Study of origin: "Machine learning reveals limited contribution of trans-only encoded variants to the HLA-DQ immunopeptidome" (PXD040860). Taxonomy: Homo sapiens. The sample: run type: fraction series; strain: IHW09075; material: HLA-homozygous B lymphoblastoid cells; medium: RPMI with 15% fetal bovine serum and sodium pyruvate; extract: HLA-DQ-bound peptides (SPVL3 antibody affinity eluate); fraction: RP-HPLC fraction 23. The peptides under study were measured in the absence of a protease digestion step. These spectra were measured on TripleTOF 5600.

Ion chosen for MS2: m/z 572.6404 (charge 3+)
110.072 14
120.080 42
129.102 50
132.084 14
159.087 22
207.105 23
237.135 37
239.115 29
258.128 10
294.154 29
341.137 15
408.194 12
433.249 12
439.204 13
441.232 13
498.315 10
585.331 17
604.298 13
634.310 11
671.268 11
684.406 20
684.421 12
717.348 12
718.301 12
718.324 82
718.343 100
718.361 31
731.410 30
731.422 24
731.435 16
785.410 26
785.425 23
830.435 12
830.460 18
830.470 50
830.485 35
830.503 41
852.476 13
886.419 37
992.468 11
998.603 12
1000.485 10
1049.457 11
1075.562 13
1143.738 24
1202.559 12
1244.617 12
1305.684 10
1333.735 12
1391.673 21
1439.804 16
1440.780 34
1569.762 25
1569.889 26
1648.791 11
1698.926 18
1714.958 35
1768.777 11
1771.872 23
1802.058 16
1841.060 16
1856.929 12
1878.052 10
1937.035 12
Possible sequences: {"VHGFYNPAVSRIVEAG": 0.99}
Modifications: none
Calculated monoisotopic mass: 1714.8791 Da
Backbone bonds with an ion: 10 of 15
Source protein: Calcium-transporting ATPase type 2C member 1 (ATP2C1, P98194)
Position in protein: 393-408
Measured neutral mass: 1714.899 Da
Order not fixed by the main ion series: V1-H2, S10-V13, A15-G16
Marked peaks:
110.072 14 immonium H
120.080 42 immonium F
129.102 50 n/a
132.084 14 n/a
159.087 22 n/a
207.105 23 n/a
237.135 37 b2
239.115 29 n/a
258.128 10 n/a
294.154 29 b3
341.137 15 n/a
408.194 12 b7^2
433.249 12 n/a
439.204 13 n/a
441.232 13 b4
498.315 10 n/a
585.331 17 n/a
604.298 13 b5
634.310 11 n/a
671.268 11 n/a
684.406 20 n/a
684.421 12 n/a
717.348 12 n/a
718.301 12 n/a
718.324 82 b6
718.343 100 n/a
718.361 31 n/a
731.410 30 y7
731.422 24 n/a
731.435 16 n/a
785.410 26 b14^2
785.425 23 n/a
830.435 12 n/a
830.460 18 n/a
830.470 50 y8
830.485 35 n/a
830.503 41 n/a
852.476 13 n/a
886.419 37 b8
992.468 11 n/a
998.603 12 n/a
1000.485 10 n/a
1049.457 11 n/a
1075.562 13 n/a
1143.738 24 n/a
1202.559 12 n/a
1244.617 12 n/a
1305.684 10 n/a
1333.735 12 n/a
1391.673 21 n/a
1439.804 16 n/a
1440.780 34 b13
1569.762 25 b14
1569.889 26 n/a
1648.791 11 n/a
1698.926 18 n/a
1714.958 35 n/a
1768.777 11 n/a
1771.872 23 n/a
1802.058 16 n/a
1841.060 16 n/a
1856.929 12 n/a
1878.052 10 n/a
1937.035 12 n/a